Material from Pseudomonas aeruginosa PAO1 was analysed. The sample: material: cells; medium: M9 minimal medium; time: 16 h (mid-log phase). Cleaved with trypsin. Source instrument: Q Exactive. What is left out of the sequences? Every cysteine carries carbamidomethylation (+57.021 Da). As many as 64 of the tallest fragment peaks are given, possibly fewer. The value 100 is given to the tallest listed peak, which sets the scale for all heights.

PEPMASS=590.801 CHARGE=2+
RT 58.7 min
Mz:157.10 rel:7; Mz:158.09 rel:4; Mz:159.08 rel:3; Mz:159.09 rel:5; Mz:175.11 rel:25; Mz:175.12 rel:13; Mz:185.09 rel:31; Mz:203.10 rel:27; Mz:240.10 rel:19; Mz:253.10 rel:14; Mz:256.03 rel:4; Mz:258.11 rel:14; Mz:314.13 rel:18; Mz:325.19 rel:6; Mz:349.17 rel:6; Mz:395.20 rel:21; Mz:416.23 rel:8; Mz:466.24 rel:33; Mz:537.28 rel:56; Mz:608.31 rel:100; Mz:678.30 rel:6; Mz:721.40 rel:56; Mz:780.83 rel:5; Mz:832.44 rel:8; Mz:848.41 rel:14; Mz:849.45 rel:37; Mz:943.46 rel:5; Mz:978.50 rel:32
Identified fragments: 158.09 [y1-NH3]; 175.11 [a2]; 175.12 [y1]; 185.09 [b2-H2O]; 203.10 [b2]; 240.10 [int EQ-H2O]; 258.11 [int EQ]; 314.13 [b3-H2O]; 395.20 [y3]; 466.24 [y4]; 537.28 [y5]; 608.31 [y6]; 721.40 [y7]; 832.44 [y8-NH3]; 849.45 [y8]; 978.50 [y9]
Peptide: TTEQLAAAGYR (99%)
Mods: none | Elemental formula: C50H81N15O18 | Calculated mass: 1179.5884 Da | Backbone bonds with an ion: 8 of 10 | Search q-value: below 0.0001 | Source protein: Oxygen-independent coproporphyrinogen III oxidase (hemN, P77915) | Position in protein: 277-287 | Taxon: Pseudomonas aeruginosa | Observed mass: 1179.587 Da | Residues whose order the peaks leave open: G9-Y10